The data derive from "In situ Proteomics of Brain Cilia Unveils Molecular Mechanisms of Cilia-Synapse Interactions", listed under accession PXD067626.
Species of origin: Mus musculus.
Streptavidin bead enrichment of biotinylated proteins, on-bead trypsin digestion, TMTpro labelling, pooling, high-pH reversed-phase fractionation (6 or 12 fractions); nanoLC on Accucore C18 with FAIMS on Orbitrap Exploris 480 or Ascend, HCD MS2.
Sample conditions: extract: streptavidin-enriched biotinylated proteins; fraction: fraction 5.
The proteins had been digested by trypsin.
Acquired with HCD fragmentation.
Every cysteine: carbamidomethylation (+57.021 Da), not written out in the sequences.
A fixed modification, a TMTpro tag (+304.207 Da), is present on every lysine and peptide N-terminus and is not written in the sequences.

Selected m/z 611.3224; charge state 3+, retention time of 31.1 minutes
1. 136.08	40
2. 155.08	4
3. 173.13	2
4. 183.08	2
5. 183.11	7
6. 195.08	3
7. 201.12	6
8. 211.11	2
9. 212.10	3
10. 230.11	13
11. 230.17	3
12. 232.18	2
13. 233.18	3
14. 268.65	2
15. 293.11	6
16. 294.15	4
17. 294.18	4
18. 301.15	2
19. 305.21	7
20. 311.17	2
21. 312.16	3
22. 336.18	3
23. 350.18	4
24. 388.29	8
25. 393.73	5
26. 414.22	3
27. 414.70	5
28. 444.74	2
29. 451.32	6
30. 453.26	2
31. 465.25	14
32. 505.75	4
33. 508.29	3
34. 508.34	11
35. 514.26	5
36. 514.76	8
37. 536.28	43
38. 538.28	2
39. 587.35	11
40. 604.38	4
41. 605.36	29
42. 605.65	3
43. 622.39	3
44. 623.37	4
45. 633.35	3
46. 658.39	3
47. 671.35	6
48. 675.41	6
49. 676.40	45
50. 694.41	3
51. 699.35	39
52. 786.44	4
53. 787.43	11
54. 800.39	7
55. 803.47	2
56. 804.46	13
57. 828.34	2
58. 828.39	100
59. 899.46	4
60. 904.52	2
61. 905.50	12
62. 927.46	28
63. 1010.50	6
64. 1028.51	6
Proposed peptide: CAYEVTQAN[Ammonia-loss]GK - leaning
Measured neutral mass: 1830.945 Da
Peak labels: 828.39 -> b4 | 676.40 -> y4 | 536.28 -> b2 | 136.08 -> imm(Y) | 699.35 -> b3 | 605.36 -> y3 | 927.46 -> b5 | 465.25 -> b1 | 230.11 -> int. TQ | 804.46 -> y5 | 905.50 -> y6 | 587.35 -> y3-H2O | 787.43 -> y5-NH3 | 508.34 -> y2 | 305.21 -> whole tag | 183.11 -> int. VT-H2O | 800.39 -> a4 | 1028.51 -> b6 | 1010.50 -> b6-H2O | 201.12 -> int. VT | 293.11 -> int. YE | 671.35 -> a3 | 451.32 -> y1 | 899.46 -> a5 | 605.65 -> parent-NH3^3 | 508.29 -> a2 | 212.10 -> int. TQ-H2O | 658.39 -> y4-H2O | 444.74 -> y6-NH3^2 | 453.26 -> y6^2 | 173.13 -> int. VT-CO | 301.15 -> int. TQA